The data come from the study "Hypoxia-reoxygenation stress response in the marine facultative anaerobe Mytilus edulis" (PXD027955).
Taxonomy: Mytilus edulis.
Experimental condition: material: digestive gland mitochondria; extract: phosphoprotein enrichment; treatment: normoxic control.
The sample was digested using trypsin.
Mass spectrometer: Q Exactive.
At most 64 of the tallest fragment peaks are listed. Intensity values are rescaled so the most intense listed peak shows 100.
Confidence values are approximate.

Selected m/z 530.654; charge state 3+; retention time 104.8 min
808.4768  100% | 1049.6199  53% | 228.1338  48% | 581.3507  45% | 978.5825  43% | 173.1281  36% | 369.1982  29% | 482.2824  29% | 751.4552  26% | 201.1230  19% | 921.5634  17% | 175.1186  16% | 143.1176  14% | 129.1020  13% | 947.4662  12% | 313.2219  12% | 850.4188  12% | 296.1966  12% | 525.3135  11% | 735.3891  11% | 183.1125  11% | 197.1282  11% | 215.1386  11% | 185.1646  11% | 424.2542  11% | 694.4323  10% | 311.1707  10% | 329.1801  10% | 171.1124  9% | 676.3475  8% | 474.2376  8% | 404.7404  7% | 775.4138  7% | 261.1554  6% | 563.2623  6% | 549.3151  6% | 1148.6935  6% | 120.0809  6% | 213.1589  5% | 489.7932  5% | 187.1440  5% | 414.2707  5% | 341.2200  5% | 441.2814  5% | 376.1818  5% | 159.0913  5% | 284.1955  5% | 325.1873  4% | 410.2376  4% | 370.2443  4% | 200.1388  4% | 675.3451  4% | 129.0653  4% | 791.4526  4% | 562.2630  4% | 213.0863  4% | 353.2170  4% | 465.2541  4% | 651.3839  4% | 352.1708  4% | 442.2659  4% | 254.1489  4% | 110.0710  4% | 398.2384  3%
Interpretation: AGVITVAGLGGIVLGHR, 99%
Modifications: none; Chemical formula: C71H124N22O19; Monoisotopic mass: 1588.9413 Da; Intensity explained: 76%; Bonds covered: 14 of 16; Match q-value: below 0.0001; Species: Mytilus edulis
Peak labels: 110.0710 immonium H | 129.0653 b2 | 173.1281 TV-CO internal | 175.1186 y1 | 183.1125 TV-H2O internal | 185.1646 VI-CO internal | 187.1440 IT-CO internal | 197.1282 IT-H2O internal | 200.1388 a3 | 201.1230 TV internal | 213.1589 VI internal | 215.1386 IT internal | 228.1338 b3 | 313.2219 a4 | 329.1801 TVAG internal | 341.2200 b4 | 352.1708 y3-NH3 | 369.1982 y3 | 404.7404 y8^2+ | 414.2707 a5 | 424.2542 b5-H2O | 442.2659 b5 | 465.2541 y4-NH3 | 482.2824 y4 | 489.7932 y10^2+ | 525.3135 y11^2+ | 581.3507 y5 | 651.3839 b8-H2O | 694.4323 y6 | 751.4552 y7 | 791.4526 y8-NH3 | 808.4768 y8 | 921.5634 y9 | 978.5825 y10 | 1049.6199 y11 | 1148.6935 y12
Further peaks fit a co-eluting peptide: GLIVLWDNK [z=2] - 171.1124 b2 | 261.1554 y2 | 284.1955 b3 | 376.1818 y3 | 562.2630 y4 | 675.3451 y5